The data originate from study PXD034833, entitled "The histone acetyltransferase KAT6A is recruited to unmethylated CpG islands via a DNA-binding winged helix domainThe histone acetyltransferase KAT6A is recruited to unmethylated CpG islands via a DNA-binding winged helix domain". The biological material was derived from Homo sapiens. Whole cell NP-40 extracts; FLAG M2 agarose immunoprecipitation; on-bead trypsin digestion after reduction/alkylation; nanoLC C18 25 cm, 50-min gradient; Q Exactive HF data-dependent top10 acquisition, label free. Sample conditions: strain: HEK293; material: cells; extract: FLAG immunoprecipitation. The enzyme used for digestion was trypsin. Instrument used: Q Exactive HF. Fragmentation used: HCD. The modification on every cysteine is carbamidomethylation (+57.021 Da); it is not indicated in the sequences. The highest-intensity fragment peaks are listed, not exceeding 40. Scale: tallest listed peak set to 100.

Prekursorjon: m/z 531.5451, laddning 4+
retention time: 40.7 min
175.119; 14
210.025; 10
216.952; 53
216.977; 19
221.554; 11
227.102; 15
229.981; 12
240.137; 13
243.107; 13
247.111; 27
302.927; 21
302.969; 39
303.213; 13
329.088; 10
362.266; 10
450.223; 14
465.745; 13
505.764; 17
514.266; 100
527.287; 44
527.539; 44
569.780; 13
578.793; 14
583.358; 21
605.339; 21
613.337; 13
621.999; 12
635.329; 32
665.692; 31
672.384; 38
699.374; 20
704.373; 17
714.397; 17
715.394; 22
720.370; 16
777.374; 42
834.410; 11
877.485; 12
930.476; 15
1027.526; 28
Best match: KNQIEIKLEPPQRNNSSK [probable]
PTMs: none
Precursor error: +0.9 ppm
Share of listed intensity explained: 41%
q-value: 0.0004
Protein: TGF-beta-activated kinase 1 and MAP3K7-binding protein 2 (TAB2, Q9NYJ8)
Position in protein: 323-340
Measured neutral mass: 2122.151 Da
Annotation: {"y9^2": 514.266, "precursor-NH3^4": 527.287, "precursor-NH3^4 13C": 527.539, "y11^2": 635.329, "y17^3": 665.692, "y9": 1027.526, "y12^2": 699.374, "y8": 930.476, "y10^2": 578.793, "y10-H2O^2": 569.780, "b5": 613.337, "y8^2": 465.745}